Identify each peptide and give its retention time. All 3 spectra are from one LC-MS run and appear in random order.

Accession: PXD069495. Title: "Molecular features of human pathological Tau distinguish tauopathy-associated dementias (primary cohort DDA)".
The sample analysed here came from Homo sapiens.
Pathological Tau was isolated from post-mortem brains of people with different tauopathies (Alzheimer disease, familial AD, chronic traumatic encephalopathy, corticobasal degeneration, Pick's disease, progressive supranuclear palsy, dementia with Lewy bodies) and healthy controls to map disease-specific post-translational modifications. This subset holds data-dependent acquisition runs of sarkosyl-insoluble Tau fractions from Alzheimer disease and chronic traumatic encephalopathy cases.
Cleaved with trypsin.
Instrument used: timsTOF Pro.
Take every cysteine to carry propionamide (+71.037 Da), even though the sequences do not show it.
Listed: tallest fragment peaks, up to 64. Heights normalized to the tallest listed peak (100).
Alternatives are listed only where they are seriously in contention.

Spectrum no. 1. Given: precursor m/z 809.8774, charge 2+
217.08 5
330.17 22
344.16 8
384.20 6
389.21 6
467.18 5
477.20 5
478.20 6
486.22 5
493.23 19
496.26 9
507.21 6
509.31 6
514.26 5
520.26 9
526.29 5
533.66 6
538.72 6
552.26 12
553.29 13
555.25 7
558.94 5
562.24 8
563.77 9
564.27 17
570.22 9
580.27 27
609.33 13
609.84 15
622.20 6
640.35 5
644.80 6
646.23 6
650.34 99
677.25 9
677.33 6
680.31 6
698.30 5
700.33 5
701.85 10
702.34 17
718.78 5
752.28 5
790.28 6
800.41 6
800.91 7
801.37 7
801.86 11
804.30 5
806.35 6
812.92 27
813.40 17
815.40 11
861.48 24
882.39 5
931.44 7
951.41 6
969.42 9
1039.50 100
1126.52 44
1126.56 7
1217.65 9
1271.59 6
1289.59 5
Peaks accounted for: 496.26 = y4, 553.29 = y5 +G, 650.34 = y6 +P, 813.40 = y7 +Y, 1039.50 = y9 +PE, 1126.52 = y10 +S, 563.77 = y10++, 1289.59 = y11 +Y, 701.85 = y12++ +L, 217.08 = b2 +TD, 330.17 = b3 +L, 493.23 = b4 +Y, 580.27 = b5 +S, 806.35 = b7 +PE, 969.42 = b8 +Y, 555.25 = y10-NH3++, 1271.59 = y11-H2O, 562.24 = b5-H2O, 951.41 = b8-H2O, 552.26 = a5, 801.37 = precursor-NH3++
Top candidate: TDLYSPEYPGPSHR
ID confidence: 99%
Recorded at 37.1 min

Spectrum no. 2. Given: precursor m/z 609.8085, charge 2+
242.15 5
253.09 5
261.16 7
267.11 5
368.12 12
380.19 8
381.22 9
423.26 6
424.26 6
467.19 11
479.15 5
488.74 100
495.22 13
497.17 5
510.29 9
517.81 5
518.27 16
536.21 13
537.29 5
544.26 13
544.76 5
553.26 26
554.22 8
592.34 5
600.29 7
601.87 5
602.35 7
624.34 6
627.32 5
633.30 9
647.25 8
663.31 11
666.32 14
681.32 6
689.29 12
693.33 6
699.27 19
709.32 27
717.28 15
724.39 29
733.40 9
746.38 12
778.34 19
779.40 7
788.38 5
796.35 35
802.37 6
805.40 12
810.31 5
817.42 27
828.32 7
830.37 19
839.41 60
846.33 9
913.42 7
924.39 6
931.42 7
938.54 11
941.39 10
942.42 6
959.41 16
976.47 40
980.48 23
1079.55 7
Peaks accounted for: 423.26 = y3 +YLK, 510.29 = y4 +S, 724.39 = y6 +DV, 839.41 = y7 +D, 976.47 = y8 +H, 488.74 = y8++, 553.26 = y9++ +E, 380.19 = b3 +LEH, 495.22 = b4 +D, 709.32 = b6 +DV, 796.35 = b7 +S, 959.41 = b8 +Y, 592.34 = y5-NH3, 544.26 = y9-H2O++, 544.76 = y9-NH3++, 778.34 = b7-H2O, 941.39 = b8-H2O, 681.32 = a6, 931.42 = a8, 253.09 = internal HD, 267.11 = internal EH, 368.12 = internal HDD, 467.19 = internal HDDV
Top candidate: LEHDDVSYLK
ID confidence: 99%
Recorded at 39.4 min

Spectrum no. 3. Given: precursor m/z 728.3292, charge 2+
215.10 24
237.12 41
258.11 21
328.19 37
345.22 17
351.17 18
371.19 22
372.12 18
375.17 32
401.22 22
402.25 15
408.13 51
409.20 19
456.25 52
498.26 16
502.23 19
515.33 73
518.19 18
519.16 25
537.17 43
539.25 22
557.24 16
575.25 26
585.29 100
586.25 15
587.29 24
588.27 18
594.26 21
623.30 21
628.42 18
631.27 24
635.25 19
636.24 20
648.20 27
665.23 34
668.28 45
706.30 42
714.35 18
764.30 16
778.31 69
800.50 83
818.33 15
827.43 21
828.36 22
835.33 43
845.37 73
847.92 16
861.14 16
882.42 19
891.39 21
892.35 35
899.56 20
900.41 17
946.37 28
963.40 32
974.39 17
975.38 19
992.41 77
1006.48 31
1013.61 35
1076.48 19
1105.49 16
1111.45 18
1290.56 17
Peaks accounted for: 237.12 = y2 +AF, 351.17 = y3 +N, 215.10 = b2 +DV, 328.19 = b3 +L, 456.25 = b4 +Q, 585.29 = b5 +E, 845.37 = b7 +ME, 992.41 = b8 +M[Oxidation], 1105.49 = b9 +L, 1290.56 = b11 +NA, 594.26 = y5-NH3, 1111.45 = y9-NH3, 974.39 = b8-H2O, 975.38 = b8-NH3, 371.19 = internal LQE, 375.17 = internal M[Oxidation]LN, 408.13 = internal MEM[Oxidation], 502.23 = internal LQEM, 518.19 = internal QEME, 537.17 = internal EMEM[Oxidation]
Top candidate: DVLQEMEM[Oxidation]LNAF
ID confidence: 98%
Recorded at 99.3 min